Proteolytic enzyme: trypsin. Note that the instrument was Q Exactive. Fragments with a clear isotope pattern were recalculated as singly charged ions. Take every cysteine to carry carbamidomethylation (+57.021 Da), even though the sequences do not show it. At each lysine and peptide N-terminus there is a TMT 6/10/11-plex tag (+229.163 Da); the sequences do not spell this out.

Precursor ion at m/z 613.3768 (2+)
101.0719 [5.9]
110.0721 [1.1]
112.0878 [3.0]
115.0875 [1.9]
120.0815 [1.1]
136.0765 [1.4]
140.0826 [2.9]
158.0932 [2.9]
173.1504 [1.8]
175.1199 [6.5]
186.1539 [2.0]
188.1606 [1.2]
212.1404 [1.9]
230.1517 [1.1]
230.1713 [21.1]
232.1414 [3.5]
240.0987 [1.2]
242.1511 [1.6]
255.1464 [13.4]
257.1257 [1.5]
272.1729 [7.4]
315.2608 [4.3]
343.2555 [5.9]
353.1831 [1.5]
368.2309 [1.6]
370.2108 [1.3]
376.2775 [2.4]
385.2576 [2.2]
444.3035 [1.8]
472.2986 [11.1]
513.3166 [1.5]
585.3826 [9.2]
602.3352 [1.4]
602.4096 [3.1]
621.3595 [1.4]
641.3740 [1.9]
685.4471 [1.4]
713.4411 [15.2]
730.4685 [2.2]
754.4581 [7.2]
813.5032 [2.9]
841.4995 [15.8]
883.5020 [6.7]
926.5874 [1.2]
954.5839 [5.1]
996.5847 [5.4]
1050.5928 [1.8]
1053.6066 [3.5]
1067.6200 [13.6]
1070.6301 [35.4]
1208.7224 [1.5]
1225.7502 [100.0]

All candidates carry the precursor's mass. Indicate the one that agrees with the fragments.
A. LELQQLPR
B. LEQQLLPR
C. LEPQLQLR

Answer: A
Matched b and y ions: 13 for A, 9 for B and 5 for C.

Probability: 0.99
Interpreted peaks: 101.07: immonium Q, 112.09: immonium R-NH3, 158.09: y1-NH3, 175.12: y1, 230.17: whole tag, 255.15: y2-NH3, 272.17: y2, 315.26: a1, 343.26: b1, 368.23: y3-NH3, 370.21: LQQ internal, 385.26: y3, 444.30: a2, 472.30: b2, 513.32: y4, 585.38: b3, 641.37: y5, 685.45: a4, 713.44: b4, 754.46: y6, 813.50: a5, 841.50: b5, 883.50: y7, 926.59: a6, 954.58: b6, 1225.75: p